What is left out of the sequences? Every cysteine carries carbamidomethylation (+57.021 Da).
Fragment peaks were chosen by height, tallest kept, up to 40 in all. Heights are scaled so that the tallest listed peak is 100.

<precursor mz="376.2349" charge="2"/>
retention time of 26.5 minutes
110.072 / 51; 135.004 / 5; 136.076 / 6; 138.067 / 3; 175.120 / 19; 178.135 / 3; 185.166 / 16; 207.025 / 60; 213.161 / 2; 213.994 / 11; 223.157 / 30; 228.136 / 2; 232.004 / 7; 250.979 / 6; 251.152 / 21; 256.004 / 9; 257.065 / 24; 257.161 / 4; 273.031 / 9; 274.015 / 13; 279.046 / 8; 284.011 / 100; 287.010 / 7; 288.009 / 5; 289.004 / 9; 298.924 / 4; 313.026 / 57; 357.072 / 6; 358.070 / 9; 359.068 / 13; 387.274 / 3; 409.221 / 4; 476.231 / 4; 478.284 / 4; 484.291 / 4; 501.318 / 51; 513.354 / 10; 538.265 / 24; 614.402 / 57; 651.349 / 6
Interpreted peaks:
175.120: y1
387.274: y3
501.318: y4
614.402: y5
251.152: b2
478.284: b4
257.161: y2-NH3
484.291: y4-NH3
223.157: a2
110.072: imm H
Call: HLNIVR (prob. 50%) or HINLVR (prob. 50%)
I/L variants: identical fragment masses.

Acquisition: Sample organism: Homo sapiens. Proteins were proteolysed with trypsin. The experiment used HCD for fragmentation.